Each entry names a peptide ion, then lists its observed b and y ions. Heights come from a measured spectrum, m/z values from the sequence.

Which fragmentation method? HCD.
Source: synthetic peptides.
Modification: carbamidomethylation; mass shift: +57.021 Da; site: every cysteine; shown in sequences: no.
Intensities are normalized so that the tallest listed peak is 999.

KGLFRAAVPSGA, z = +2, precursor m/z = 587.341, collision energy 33
```
m_z:147.08 intensity:90 label:y(2)
m_z:234.11 intensity:80 label:y(3)
m_z:331.16 intensity:929 label:y(4)
m_z:372.73 intensity:20 label:b(7)^2
m_z:422.26 intensity:150 label:b(8)^2
m_z:430.23 intensity:50 label:y(5)
m_z:470.79 intensity:170 label:b(9)^2
m_z:514.31 intensity:150 label:b(10)^2
m_z:542.82 intensity:100 label:b(11)^2
m_z:728.40 intensity:40 label:y(8)
m_z:744.45 intensity:100 label:b(7)
m_z:843.52 intensity:999 label:b(8)
m_z:875.47 intensity:50 label:y(9)
m_z:988.56 intensity:60 label:y(10)
m_z:1027.60 intensity:70 label:b(10)
m_z:1045.58 intensity:190 label:y(11)
```

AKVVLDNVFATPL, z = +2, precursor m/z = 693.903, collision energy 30
```
m_z:200.14 intensity:30 label:b(2)
m_z:229.15 intensity:999 label:y(2)
m_z:299.21 intensity:20 label:b(3)
m_z:330.20 intensity:70 label:y(3)
m_z:398.28 intensity:20 label:b(4)
m_z:511.36 intensity:20 label:b(5)
m_z:626.39 intensity:20 label:b(6)
m_z:740.43 intensity:20 label:b(7)
m_z:839.50 intensity:70 label:b(8)
m_z:986.57 intensity:30 label:b(9)
m_z:1057.60 intensity:50 label:b(10)
m_z:1158.65 intensity:110 label:b(11)
```

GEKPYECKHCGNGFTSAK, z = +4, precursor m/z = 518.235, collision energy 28
```
m_z:147.11 intensity:295 label:y(1)
m_z:187.07 intensity:197 label:b(2)
m_z:203.62 intensity:56 label:y(4)^2
m_z:218.15 intensity:98 label:y(2)
m_z:277.15 intensity:42 label:y(5)^2
m_z:305.18 intensity:211 label:y(3)
m_z:315.17 intensity:28 label:b(3)
m_z:352.67 intensity:42 label:b(6)^2
m_z:406.23 intensity:746 label:y(4)
m_z:430.52 intensity:42 label:b(10)^3
m_z:449.53 intensity:56 label:b(11)^3
m_z:456.20 intensity:211 label:y(12)^3
m_z:471.21 intensity:84 label:y(9)^2
m_z:487.54 intensity:141 label:b(12)^3
m_z:499.22 intensity:28 label:y(13)^3
m_z:506.55 intensity:84 label:b(13)^3
m_z:539.74 intensity:98 label:y(10)^2
m_z:553.30 intensity:197 label:y(5)
m_z:555.57 intensity:84 label:b(14)^3
m_z:565.26 intensity:56 label:b(9)^2
m_z:575.28 intensity:127 label:b(5)
m_z:585.92 intensity:999 label:y(15)^3
m_z:589.25 intensity:84 label:b(15)^3
m_z:610.32 intensity:352 label:y(6)
m_z:628.62 intensity:577 label:y(16)^3
m_z:641.94 intensity:28 label:b(17)^3
m_z:673.78 intensity:70 label:b(11)^2
m_z:683.80 intensity:197 label:y(12)^2
m_z:704.33 intensity:141 label:b(6)
m_z:724.36 intensity:127 label:y(7)
m_z:730.81 intensity:113 label:b(12)^2
m_z:748.32 intensity:127 label:y(13)^2
m_z:759.32 intensity:197 label:b(13)^2
m_z:781.38 intensity:70 label:y(8)
m_z:829.86 intensity:113 label:y(14)^2
m_z:832.85 intensity:56 label:b(14)^2
m_z:878.38 intensity:113 label:y(15)^2
m_z:883.37 intensity:28 label:b(15)^2
m_z:941.41 intensity:42 label:y(9)
m_z:942.43 intensity:28 label:y(16)^2
m_z:992.45 intensity:42 label:b(8)
```